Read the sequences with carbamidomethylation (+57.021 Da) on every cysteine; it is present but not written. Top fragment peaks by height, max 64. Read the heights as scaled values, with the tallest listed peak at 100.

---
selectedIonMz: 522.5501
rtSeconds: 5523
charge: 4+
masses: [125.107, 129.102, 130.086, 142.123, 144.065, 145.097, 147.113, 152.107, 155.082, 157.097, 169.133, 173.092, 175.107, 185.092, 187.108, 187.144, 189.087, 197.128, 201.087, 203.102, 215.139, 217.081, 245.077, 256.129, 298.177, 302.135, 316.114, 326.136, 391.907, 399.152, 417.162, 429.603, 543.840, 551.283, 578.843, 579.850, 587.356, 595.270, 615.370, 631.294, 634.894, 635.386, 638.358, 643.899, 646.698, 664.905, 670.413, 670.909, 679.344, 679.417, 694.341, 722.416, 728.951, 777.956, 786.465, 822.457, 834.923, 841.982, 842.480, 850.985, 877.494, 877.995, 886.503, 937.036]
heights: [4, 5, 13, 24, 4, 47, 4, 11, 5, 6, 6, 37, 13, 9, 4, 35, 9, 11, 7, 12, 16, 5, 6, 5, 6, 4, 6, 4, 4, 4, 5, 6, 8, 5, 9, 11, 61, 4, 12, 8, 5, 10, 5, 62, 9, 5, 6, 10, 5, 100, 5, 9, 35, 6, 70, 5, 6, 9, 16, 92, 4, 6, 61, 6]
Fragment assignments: 147.113 y1, 543.840 y9^2, 587.356 y10^2, 391.907 y10^3, 643.899 y11^2, 429.603 y11^3, 679.417 y12^2, 728.951 y13^2, 786.465 y14^2, 850.985 y15^2, 886.503 y16^2, 937.036 y17^2, 215.139 b2, 631.294 b6, 129.102 y1-H2O, 130.086 y1-NH3, 578.843 y10-NH3^2, 634.894 y11-H2O^2, 635.386 y11-NH3^2, 670.413 y12-H2O^2, 670.909 y12-NH3^2, 777.956 y14-NH3^2, 841.982 y15-H2O^2, 842.480 y15-NH3^2, 877.494 y16-H2O^2, 877.995 y16-NH3^2, 197.128 b2-H2O, 298.177 b3-H2O, 187.144 a2, 145.097 TA-CO internal, 155.082 TA-H2O internal, 173.092 TA internal, 175.107 TT-CO internal, 185.092 TT-H2O internal, 189.087 ST internal, 201.087 AE internal, 203.102 TT internal, 217.081 ED-CO internal, 245.077 ED internal, 302.135 TAE internal, 316.114 AED internal, 417.162 TAED internal
Suggested sequence: LTTAEDVALSLVLRRNSTK, 99%
PTMs: none | Calculated mass: 2086.1746 Da | Matched intensity: 85% | Backbone bonds with an ion: 10 of 18 | Order taken from the database: L1-T2, L11-T18

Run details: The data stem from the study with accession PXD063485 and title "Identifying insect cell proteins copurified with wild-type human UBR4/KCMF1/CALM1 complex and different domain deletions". The sample derives from Trichoplusia ni. Experimental condition: strain: High Five cells; material: purified recombinant human UBR4/KCMF1/CALM1 complex with copurified insect proteins; extract: HisTrap affinity and size-exclusion purification. Digestion was done with trypsin. Instrument = Orbitrap Exploris 480; fragmentation = HCD.